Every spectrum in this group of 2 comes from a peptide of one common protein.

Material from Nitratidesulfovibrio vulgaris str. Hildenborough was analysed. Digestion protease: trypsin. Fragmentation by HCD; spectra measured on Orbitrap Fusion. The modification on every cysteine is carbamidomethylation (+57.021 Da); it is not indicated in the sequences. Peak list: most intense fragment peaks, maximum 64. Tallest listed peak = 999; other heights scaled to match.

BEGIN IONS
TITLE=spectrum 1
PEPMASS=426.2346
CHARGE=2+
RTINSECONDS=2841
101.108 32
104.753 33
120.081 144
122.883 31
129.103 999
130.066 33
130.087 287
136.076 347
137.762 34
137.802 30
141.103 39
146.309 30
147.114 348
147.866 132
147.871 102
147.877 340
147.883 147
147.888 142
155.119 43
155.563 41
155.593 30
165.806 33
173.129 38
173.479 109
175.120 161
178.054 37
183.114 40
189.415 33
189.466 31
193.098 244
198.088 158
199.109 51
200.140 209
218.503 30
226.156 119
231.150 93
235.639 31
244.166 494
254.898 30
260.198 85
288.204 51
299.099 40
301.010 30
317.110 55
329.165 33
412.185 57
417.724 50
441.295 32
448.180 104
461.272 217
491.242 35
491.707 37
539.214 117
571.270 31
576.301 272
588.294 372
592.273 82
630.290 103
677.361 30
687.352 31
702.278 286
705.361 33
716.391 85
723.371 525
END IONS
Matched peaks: a1 at 101.108, imm F at 120.081, y1-H2O at 129.103, y1-NH3 at 130.087, y1 at 147.114, y2 at 260.198, int DGGS at 317.110, parent-NH3²⁺ at 417.724, y5 at 461.272, y6 at 576.301, b6 at 592.273, a7 at 677.361, b7-H2O at 687.352, b7 at 705.361, y7 at 723.371
Rank 1: KFDGGSLK
Confidence: high

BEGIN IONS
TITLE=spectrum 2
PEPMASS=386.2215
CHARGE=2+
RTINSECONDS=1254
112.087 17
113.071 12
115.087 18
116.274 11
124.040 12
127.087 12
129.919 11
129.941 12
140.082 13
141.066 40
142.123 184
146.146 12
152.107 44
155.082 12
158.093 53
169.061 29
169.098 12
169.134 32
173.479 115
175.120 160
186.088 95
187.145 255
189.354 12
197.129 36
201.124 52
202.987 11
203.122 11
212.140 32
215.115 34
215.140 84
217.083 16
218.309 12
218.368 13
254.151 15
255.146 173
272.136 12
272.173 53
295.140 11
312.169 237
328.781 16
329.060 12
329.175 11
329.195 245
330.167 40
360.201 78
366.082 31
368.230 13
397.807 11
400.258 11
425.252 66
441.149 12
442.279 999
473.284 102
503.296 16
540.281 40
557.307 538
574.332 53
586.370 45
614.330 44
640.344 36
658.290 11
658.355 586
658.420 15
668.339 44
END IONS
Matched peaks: imm R-NH3 at 112.087, int GP-CO at 127.087, int GP at 155.082, y1-NH3 at 158.093, y1 at 175.120, a2 at 187.145, b2-H2O at 197.129, b2 at 215.140, int TD at 217.083, y2-NH3 at 255.146, y2 at 272.173, y3-NH3 at 312.169, y3 at 329.195, b3 at 330.167, y4-NH3 at 425.252, y4 at 442.279, y5-NH3 at 540.281, y5 at 557.307, y6-H2O at 640.344, y6 at 658.355
Rank 1: ITDIGPR
Confidence: high

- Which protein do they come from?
  Sulfite reductase, dissimilatory-type subunit beta (dsvB, P45575).

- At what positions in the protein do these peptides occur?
  ITDIGPR (18-24), KFDGGSLK (122-129).

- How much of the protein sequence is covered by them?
  The coverage comes to 15 of 381 residues, or 4%.